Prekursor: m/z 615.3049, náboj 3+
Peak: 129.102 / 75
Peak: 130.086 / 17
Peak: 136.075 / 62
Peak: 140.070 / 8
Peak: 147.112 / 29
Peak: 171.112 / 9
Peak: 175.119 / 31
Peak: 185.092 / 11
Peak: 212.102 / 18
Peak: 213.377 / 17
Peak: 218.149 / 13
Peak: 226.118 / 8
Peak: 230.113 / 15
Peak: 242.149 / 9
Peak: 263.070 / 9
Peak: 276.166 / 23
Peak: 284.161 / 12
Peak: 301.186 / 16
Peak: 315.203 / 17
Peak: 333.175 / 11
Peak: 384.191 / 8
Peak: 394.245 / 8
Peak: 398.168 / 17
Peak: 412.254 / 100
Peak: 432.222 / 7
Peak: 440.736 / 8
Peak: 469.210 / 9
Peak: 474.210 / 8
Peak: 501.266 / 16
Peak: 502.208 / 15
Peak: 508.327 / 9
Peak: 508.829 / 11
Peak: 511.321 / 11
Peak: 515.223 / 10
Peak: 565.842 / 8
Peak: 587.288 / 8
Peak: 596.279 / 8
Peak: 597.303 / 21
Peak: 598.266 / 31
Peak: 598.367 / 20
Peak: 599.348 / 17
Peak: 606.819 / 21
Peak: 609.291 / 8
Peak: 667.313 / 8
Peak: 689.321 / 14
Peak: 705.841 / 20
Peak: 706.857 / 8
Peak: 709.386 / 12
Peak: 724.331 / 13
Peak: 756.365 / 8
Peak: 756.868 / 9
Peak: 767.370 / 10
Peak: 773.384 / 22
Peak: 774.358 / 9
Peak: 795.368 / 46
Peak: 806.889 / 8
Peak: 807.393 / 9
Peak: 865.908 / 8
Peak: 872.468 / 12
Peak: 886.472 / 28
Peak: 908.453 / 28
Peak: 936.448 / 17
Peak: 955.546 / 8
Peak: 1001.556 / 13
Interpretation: AGTTHQAGALYDM(ox)VPPAK
Probability: 0.99
Elemental formula: C80H126N22O26S | Calculated monoisotopic mass: 1842.8934 Da | Error: -0.3 ppm | Bond coverage: 12 of 17 | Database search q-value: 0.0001 | Precursor neutral mass: 1842.893 Da
Matched peaks: 129.102 (y1-H2O), 130.086 (y1-NH3), 136.075 (imm. Y), 147.112 (y1), 212.102 (b3-H2O), 218.149 (y2), 230.113 (b3), 242.149 (int(GAL)), 263.070 (int(DM(ox))), 315.203 (y3), 394.245 (y4-H2O), 412.254 (y4), 511.321 (y5), 596.279 (b6), 667.313 (b7), 709.386 (y7-CH4SO), 724.331 (b8), 756.365 (y7-NH3), 773.384 (y7), 795.368 (b9), 908.453 (b10), 936.448 (y8)

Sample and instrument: Sample source (organism): Maribacter sp. MAR_2009_72. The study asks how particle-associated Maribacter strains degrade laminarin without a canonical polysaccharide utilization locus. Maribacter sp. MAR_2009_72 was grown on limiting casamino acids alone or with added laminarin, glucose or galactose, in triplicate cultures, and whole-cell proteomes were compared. Experimental condition: strain: MAR_2009_72 (DSM 29384); material: cells; medium: HaHa_100V with 0.3 g/L casamino acids; treatment: galactose; dose: 2 g/L; time: harvest at OD600 0.25. Protein cleavage by trypsin. MS/MS on Q Exactive HF, fragmentation by HCD.